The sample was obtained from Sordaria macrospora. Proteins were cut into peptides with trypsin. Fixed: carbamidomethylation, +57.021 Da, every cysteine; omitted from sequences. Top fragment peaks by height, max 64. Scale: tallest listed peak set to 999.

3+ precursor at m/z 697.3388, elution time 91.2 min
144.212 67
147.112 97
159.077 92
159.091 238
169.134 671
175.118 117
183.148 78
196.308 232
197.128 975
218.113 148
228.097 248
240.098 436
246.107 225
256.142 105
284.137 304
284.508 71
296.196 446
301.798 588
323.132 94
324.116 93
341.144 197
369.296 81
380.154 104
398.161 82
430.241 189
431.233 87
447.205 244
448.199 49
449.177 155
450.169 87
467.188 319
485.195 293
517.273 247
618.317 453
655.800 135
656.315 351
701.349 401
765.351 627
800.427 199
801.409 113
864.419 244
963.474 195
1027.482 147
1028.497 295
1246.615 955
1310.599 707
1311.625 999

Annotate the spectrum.
y1 +R (175.118) | y4 +GPT (430.241) | y5 +S (517.273) | y6 +T (618.317) | y7 +M[Oxidation] (765.351) | y8 +V (864.419) | y9 +Y (1027.482) | b2 +[Gln->pyro-Glu]-QQ (240.098) | b3 +T (341.144) | b4 +G (398.161) | b5 +S (485.195) | y7-CH4SO (701.349) | y8-CH4SO (800.427) | y11-CH4SO (1246.615) | b3-H2O (323.132) | b3-NH3 (324.116) | b4-H2O (380.154) | b5-H2O (467.188) | int(TGS-H2O) (228.097) | int(TGS) (246.107) | int(PVV) (296.196) | imm W (159.091)

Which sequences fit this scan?
[Gln->pyro-Glu]-QQTGSPVVPWYVM[Oxidation]TSGPTR
ID confidence: firm
Competing matches: -

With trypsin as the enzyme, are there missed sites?
Zero missed sites.